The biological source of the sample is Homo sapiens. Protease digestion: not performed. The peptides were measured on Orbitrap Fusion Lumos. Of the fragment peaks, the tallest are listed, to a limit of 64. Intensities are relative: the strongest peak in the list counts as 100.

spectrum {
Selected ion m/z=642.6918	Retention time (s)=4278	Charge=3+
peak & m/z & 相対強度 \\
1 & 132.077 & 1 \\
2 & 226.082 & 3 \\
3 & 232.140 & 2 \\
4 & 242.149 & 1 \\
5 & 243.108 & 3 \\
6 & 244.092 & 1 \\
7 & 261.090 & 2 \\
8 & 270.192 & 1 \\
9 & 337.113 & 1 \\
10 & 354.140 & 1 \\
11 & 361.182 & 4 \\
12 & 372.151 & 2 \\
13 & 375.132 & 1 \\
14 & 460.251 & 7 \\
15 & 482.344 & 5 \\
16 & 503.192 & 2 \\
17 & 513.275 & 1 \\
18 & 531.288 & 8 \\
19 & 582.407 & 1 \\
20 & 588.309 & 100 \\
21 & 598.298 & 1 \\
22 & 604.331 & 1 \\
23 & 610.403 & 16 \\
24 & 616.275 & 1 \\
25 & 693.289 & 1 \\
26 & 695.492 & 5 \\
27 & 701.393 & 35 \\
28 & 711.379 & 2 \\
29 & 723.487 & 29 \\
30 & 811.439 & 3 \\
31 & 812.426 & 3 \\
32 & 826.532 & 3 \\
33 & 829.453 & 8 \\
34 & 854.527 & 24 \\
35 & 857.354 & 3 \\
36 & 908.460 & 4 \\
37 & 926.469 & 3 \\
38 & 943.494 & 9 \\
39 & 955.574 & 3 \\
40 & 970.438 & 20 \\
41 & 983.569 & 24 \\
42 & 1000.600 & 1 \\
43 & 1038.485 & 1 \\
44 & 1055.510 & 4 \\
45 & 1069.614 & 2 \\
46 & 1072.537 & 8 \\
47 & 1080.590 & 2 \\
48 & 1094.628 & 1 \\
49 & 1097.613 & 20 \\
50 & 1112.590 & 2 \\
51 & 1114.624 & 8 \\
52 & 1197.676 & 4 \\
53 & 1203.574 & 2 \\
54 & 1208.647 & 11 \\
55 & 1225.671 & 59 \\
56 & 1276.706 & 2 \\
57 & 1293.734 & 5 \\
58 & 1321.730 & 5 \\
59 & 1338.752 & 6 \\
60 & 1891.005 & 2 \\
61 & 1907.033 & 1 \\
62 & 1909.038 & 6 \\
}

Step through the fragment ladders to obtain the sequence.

In neutral form, the 3+ precursor at m/z 642.6918 has a mass of 1925.054 Da.

From a start of water plus a proton (19.018), the y ions read from the C-terminal end:
y2 232.140: +213.122 = tentatively G + R, or N + V, order unknown
y3 361.182: +129.042 = E
y4 460.251: +99.069 = V
y5 531.288: +71.037 = A
y6 588.309: +57.021 = G
y7 701.393: +113.084 = L/I
y8 829.453: +128.060 = Q
y9 943.494: +114.041 = N
y10 1072.537: +129.043 = E
y11 1203.574: +131.037 = M
Remaining mass between the last y ion and MH+: 722.49 = an unassigned stretch

b series, N-terminal end first, starting from the mass of a proton (1.007):
b2 270.192: +269.185 = tentatively L/I + R, order unknown
b4 482.344: +212.152 = tentatively L/I + V, order unknown
b5 610.403: +128.059 = Q
b6 723.487: +113.084 = L/I
b7 854.527: +131.040 = M
b8 983.569: +129.042 = E
b9 1097.613: +114.044 = N
b10 1225.671: +128.058 = Q
b11 1338.752: +113.081 = L/I

That gives {269.185}{212.152}QLMENQLGAVE{213.122}; these steps do not settle the rest. L = Leu or Ile.

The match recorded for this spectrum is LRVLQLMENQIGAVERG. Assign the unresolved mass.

- LR: calculated 269.185, observed 269.185
- VL: calculated 212.152, observed 212.152
- RG: calculated 213.123, observed 213.122
Its calculated mass is 1925.052 Da, and the precursor gives 1925.054.

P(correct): 99%
Annotated peaks: 232.140 y2 | 361.182 y3 | 460.251 y4 | 531.288 y5 | 588.309 y6 | 701.393 y7 | 829.453 y8 | 943.494 y9 | 1072.537 y10 | 1203.574 y11 | 270.192 b2 | 482.344 b4 | 610.403 b5 | 723.487 b6 | 854.527 b7 | 983.569 b8 | 1097.613 b9 | 1225.671 b10 | 1338.752 b11 | 513.275 y5-H2O | 811.439 y8-H2O | 812.426 y8-NH3 | 926.469 y9-NH3 | 1055.510 y10-NH3 | 1080.590 b9-NH3 | 1208.647 b10-NH3 | 604.331 b10-H2O++ | 1321.730 b11-NH3 | 582.407 a5 | 695.492 a6 | 826.532 a7 | 955.574 a8 | 1069.614 a9 | 1197.676 a10 | 226.082 int(EN-H2O) | 242.149 int(LQ) | 243.108 int(NQ) | 244.092 int(EN) | 261.090 int(ME) | 354.140 int(ENQ-H2O) | 372.151 int(ENQ) | 375.132 int(MEN) | 503.192 int(MENQ)